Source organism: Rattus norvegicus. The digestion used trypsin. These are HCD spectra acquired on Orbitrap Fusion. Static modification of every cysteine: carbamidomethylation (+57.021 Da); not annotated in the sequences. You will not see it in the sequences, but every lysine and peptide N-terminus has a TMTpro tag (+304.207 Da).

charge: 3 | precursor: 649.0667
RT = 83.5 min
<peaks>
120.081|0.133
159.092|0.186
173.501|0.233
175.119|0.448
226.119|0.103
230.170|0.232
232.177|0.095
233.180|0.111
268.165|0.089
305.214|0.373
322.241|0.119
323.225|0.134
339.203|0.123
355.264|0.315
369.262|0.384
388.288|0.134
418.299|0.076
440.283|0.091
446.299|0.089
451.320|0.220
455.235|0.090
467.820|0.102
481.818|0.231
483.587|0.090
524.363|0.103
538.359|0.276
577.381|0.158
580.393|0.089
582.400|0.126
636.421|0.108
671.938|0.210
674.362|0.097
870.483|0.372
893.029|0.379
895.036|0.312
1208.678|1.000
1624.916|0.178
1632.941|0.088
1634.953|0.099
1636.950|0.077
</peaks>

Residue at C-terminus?
Arginine, R.

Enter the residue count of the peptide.
12 residues in total.

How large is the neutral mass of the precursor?
Result 1944.178 Da; calc: (m/z − 1.00728) × 3.

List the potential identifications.
KPGALPVAWLER
Estimated probability: 0.99

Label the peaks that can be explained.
{"imm(W)": 159.092, "y1": 175.119, "int. PGA": 226.119, "int. PVA": 268.165, "tag ion": 305.214, "int. PGAL": 339.203, "b1 2+": 369.262, "b3 2+": 446.299, "b4 2+": 481.818, "b5 2+": 538.359, "b7 2+": 636.421, "b8 2+": 671.938, "y5": 674.362, "y7": 870.483, "y11": 1208.678}